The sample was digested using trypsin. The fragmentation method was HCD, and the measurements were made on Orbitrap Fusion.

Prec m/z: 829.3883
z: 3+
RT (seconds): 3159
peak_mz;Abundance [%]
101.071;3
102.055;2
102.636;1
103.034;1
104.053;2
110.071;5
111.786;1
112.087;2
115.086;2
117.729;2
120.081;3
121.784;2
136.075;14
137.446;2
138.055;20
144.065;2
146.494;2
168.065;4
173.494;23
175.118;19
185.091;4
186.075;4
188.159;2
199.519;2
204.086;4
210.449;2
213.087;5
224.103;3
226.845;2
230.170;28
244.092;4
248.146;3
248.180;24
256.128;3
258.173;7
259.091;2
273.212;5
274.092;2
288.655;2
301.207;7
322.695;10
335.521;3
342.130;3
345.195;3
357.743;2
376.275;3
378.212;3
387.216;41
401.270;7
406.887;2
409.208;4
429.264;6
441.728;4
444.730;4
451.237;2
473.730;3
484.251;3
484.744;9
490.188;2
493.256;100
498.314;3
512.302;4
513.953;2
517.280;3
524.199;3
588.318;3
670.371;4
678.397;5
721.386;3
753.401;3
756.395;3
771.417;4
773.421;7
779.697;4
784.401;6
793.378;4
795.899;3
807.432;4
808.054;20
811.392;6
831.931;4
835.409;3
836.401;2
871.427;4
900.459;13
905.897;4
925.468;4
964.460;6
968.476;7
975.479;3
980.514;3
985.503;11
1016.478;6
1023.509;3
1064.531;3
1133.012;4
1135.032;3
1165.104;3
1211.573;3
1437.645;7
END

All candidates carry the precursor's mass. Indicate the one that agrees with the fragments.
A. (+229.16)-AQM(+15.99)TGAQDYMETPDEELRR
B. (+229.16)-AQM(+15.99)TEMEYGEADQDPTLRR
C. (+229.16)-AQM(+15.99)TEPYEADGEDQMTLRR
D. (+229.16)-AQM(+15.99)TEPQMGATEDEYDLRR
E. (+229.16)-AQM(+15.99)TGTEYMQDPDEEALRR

E, namely (+229.16)-AQM(+15.99)TGTEYMQDPDEEALRR. Matches (b and y ions) = 5 for A, 3 for B, 3 for C, 3 for D and 12 for E.

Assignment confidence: 0.99
Fragment annotation: 101.071 immonium Q | 102.055 immonium E | 104.053 immonium M | 112.087 immonium R-NH3 | 136.075 immonium Y | 175.118 y1 | 185.091 internal-DP-CO | 213.087 internal-DP | 230.170 intact tag | 244.092 internal-QD | 258.173 y4 2+ | 259.091 internal-EE | 273.212 a1 | 301.207 b1 | 322.695 y5 2+ | 342.130 internal-PDE | 378.212 y6-H2O 2+ | 387.216 y6 2+ | 401.270 a2 | 429.264 b2 | 444.730 y7 2+ | 484.251 y8-H2O 2+ | 484.744 y8-NH3 2+ | 493.256 y8 2+ | 498.314 y4-NH3 | 512.302 b3-CH4SO | 670.371 b5-CH4SO | 756.395 y6-NH3 | 771.417 b6-CH4SO | 773.421 y6 | 808.054 precursor-CH4SO 3+ | 835.409 b6 | 871.427 y7-NH3 | 900.459 b7-CH4SO | 964.460 b7 | 968.476 y8-NH3 | 985.503 y8 | 1211.573 y10-NH3 | 1437.645 b11-CH4SO